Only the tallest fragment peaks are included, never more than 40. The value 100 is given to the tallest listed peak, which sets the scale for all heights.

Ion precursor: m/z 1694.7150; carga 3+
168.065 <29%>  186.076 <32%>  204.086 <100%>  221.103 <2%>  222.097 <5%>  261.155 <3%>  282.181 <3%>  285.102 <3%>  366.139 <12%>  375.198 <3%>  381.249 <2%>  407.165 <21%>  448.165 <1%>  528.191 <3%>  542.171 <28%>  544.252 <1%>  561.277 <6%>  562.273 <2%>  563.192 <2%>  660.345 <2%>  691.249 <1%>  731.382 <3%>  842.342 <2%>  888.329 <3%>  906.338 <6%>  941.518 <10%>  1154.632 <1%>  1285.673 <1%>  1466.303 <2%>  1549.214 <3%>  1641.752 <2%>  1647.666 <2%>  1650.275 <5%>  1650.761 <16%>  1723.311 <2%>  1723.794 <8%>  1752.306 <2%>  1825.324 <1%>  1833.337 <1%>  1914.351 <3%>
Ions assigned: no assignments
Proposed peptide: none found

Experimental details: The sample was digested using trypsin. Fragmentation: HCD.